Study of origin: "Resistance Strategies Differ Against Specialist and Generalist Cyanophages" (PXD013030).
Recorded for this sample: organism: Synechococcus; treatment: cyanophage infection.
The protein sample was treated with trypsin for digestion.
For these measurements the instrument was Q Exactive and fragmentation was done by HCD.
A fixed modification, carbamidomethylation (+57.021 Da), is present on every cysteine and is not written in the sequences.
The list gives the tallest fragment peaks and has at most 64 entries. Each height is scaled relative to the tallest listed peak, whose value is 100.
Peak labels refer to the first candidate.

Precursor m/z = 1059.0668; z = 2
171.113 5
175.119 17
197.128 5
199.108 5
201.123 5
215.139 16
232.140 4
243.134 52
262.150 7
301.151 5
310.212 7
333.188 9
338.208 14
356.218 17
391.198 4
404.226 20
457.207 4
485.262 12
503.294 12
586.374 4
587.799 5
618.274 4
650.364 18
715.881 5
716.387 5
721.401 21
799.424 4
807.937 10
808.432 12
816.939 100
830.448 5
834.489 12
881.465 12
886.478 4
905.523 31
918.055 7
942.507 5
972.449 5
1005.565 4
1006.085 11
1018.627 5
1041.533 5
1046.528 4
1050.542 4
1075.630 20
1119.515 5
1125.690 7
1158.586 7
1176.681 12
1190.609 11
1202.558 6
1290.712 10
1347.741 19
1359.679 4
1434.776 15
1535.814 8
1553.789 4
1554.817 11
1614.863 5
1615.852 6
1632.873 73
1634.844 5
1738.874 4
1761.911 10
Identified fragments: y1 = 175.119, y2 = 262.150, y3 = 333.188, y4 = 404.226, y5 = 503.294, y6 = 650.364, y7 = 721.401, y8 = 834.489, y9 = 905.523, y11 = 1075.630, y12 = 1176.681, y13 = 1290.712, y14 = 1347.741, y15 = 1434.776, y16 = 1535.814, y17 = 1632.873, y17++ = 816.939, y18 = 1761.911, y18++ = 881.465, b2 = 243.134, b3 = 356.218, b4 = 485.262, y17-NH3 = 1615.852, y17-H2O++ = 807.937, y17-NH3++ = 808.432, b3-H2O = 338.208, a2 = 215.139, precursor-NH3++ = 1050.542, int GI = 171.113, int PT = 199.108, int PTSGN = 457.207
Suggested sequence: ELIEPTSGNTGIALAFVAASR (99%)
Molecular formula: C93H153N25O31 | Matched intensity: 76% | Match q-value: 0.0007 | Neutral mass: 2116.119 Da | Order not fixed by the main ion series: E1-L2, G11-I12